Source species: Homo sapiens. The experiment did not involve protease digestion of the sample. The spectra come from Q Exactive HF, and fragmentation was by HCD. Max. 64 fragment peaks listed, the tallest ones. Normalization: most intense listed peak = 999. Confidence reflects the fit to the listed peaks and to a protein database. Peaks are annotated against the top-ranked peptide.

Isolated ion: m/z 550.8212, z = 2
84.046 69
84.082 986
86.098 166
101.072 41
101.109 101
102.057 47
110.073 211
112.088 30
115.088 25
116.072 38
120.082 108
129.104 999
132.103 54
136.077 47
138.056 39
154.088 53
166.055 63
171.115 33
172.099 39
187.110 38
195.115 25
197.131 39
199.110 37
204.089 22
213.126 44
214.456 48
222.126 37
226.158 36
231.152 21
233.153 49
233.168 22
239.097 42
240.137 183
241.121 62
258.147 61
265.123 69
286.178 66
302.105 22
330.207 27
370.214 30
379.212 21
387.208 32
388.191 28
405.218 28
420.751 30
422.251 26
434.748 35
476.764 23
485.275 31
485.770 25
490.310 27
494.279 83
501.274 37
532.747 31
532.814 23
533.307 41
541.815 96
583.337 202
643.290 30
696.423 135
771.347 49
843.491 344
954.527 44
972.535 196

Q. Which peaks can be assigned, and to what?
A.
y1+ +L 132.103
y2+ +T 233.153
y3+ +H 370.214
y5+ +GR 583.337
y6+ +I 696.423
y7+ +F 843.491
y7++ 422.251
y8+ +E 972.535
b2+ +KE 258.147
b3+ +F 405.218
b7++ 434.748
b8++ +T 485.275
y8-H2O+ 954.527
b2-H2O+ 240.137
b2-NH3+ 241.121
b3-H2O+ 387.208
b3-NH3+ 388.191
b4-NH3+ 501.274
b8-NH3++ 476.764
a1+ 101.109
precursor-H2O++ 541.815
E-H2O immonium 84.046
K-NH3 immonium 84.082
L/I immonium 86.098
E immonium 102.057
H immonium 110.073
R-NH3 immonium 112.088
F immonium 120.082
b8++ M+1 485.770

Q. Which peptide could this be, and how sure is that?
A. KEFIGRHTL
How sure: confident, 99%